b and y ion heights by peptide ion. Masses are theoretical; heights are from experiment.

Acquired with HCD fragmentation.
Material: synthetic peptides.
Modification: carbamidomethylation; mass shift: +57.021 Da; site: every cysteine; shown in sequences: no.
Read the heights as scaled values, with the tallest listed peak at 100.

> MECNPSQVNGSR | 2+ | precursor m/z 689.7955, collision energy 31
add_peak(175.119, 10.00) y1
add_peak(261.090, 24.00) b2
add_peak(319.172, 6.00) y3
add_peak(421.121, 18.01) b3
add_peak(422.717, 15.00) y8(2+)
add_peak(433.215, 18.01) y4
add_peak(532.284, 22.00) y5
add_peak(535.164, 4.00) b4
add_peak(660.342, 8.00) y6
add_peak(747.374, 16.00) y7
add_peak(844.427, 100.00) y8
add_peak(958.470, 27.00) y9
add_peak(1118.501, 23.00) y10

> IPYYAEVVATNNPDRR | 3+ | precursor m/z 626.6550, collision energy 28
add_peak(166.114, 9.00) y2(2+)
add_peak(175.119, 13.00) y1
add_peak(211.144, 54.98) b2
add_peak(331.220, 6.00) y2
add_peak(374.207, 46.00) b3
add_peak(436.720, 1.00) y7(2+)
add_peak(446.247, 4.00) y3
add_peak(472.239, 16.00) y8(2+)
add_peak(521.773, 27.00) y9(2+)
add_peak(537.271, 4.00) b4
add_peak(571.307, 87.99) y10(2+)
add_peak(608.308, 9.00) b5
add_peak(635.829, 100.00) y11(2+)
add_peak(657.343, 3.00) y5
add_peak(671.347, 56.01) y12(2+)
add_peak(737.350, 2.00) b6
add_peak(752.879, 74.02) y13(2+)
add_peak(771.386, 3.00) y6
add_peak(834.410, 38.99) y14(2+)
add_peak(836.419, 2.00) b7
add_peak(882.937, 23.00) y15(2+)

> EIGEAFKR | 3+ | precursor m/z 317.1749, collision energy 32
add_peak(175.119, 68.99) y1
add_peak(225.645, 8.00) y3(2+)
add_peak(261.163, 24.00) y4(2+)
add_peak(303.214, 37.01) y2
add_peak(325.685, 4.00) y5(2+)
add_peak(354.195, 20.00) y6(2+)
add_peak(450.282, 56.01) y3
add_peak(521.319, 100.00) y4
add_peak(650.362, 4.00) y5
add_peak(707.383, 12.00) y6

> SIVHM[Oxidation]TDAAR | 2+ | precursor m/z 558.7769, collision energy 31
add_peak(175.119, 10.00) y1
add_peak(201.123, 43.99) b2
add_peak(300.192, 7.00) b3
add_peak(317.193, 27.00) y3
add_peak(400.684, 1.00) b7(2+)
add_peak(409.185, 100.00) y7(2+)
add_peak(432.220, 7.00) y4
add_peak(437.251, 15.00) b4
add_peak(458.719, 72.02) y8(2+)
add_peak(515.261, 9.00) y9(2+)
add_peak(533.268, 26.00) y5
add_peak(584.286, 6.00) b5
add_peak(680.303, 39.99) y6
add_peak(800.361, 6.00) b7
add_peak(817.362, 39.99) y7
add_peak(916.431, 15.00) y8
add_peak(942.435, 1.00) b9